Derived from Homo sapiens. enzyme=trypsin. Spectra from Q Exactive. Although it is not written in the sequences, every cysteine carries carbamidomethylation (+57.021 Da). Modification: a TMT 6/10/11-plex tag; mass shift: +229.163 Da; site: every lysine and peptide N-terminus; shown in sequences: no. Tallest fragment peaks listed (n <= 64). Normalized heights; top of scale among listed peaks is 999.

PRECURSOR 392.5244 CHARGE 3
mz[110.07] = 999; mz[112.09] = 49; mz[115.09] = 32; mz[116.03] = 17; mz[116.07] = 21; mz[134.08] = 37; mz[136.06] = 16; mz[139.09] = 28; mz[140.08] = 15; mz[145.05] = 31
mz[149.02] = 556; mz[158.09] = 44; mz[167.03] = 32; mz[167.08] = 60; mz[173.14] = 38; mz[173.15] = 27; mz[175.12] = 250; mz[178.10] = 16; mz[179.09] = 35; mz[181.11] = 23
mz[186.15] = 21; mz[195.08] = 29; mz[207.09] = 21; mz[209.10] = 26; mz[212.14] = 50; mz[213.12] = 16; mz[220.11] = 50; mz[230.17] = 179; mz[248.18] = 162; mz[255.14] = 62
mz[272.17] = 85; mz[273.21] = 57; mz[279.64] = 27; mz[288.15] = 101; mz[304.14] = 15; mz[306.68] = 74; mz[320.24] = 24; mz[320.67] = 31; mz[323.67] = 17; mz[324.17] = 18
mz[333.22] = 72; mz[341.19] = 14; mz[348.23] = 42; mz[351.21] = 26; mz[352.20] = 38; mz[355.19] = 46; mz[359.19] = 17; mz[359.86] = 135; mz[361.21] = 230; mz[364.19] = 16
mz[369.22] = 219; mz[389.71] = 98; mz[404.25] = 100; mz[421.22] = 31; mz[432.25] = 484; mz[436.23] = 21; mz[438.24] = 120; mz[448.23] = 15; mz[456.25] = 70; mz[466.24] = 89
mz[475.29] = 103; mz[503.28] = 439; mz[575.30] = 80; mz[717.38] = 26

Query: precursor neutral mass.
Taking the proton mass 1.00728 off the m/z and then multiplying by 3 gives 1174.551 Da.

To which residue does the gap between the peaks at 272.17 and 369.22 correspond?
It works out to 97.05, which fits proline (P) (residue mass 97.05).

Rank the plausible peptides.
MAAHS[Phospho]PPR [0.99]

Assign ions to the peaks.
110.07 = immonium H; 432.25 = b2; 503.28 = b3; 175.12 = y1; 361.21 = b1; 369.22 = y3; 230.17 = cleaved tag; 359.86 = p-H3PO4+++; 438.24 = y4-H3PO4; 475.29 = a3; 288.15 = y5-H3PO4++; 404.25 = a2; 272.17 = y2; 575.30 = y5-H3PO4; 333.22 = a1; 255.14 = y2-NH3; 112.09 = immonium R-NH3; 355.19 = b5-H3PO4++; 158.09 = y1-NH3; 352.20 = y3-NH3; 320.67 = b4++; 351.21 = y3-H2O; 717.38 = y7-H3PO4; 209.10 = internal-AH; 181.11 = internal-AH-CO; 359.19 = y7-H3PO4++; 323.67 = y6-H3PO4++